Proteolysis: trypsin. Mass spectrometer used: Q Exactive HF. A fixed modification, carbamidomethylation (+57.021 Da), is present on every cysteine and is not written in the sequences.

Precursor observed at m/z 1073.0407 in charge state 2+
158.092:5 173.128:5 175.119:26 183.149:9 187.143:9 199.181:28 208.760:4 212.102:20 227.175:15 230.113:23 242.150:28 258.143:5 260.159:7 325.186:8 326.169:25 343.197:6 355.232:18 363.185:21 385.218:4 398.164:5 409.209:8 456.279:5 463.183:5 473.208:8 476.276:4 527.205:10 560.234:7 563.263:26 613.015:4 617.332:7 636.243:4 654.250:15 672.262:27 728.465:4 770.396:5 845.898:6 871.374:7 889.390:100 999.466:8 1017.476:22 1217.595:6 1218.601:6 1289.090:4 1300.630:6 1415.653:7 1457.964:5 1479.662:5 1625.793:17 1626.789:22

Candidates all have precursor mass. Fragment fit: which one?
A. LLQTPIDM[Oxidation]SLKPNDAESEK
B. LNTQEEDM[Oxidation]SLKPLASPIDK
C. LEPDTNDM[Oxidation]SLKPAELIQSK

LLQTPIDM[Oxidation]SLKPNDAESEK, labeled A.

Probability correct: 0.99
Fragment annotation:
889.390	y8+
199.181	a2+
242.150	internal LQ
563.263	y5+
326.169	internal PID
230.113	internal QT
1626.789	y15-CH4SO+ 13C
1017.476	y9+
363.185	y3+
212.102	internal PN
355.232	b3+
1625.793	y15-CH4SO+
227.175	b2+
527.205	internal PNDAE
999.466	y9-H2O+
325.186	internal LQT-H2O
473.208	internal PIDM[Oxidation]
871.374	y8-H2O+
1415.653	y13-CH4SO+
560.234	internal PIDM[Oxidation]S
1300.630	y12-CH4SO+
1218.601	y11+ 13C
1217.595	y11+
343.197	internal LQT
1479.662	y13+
456.279	b4+
398.164	internal PNDA
258.143	y2-H2O+
463.183	internal IDM[Oxidation]S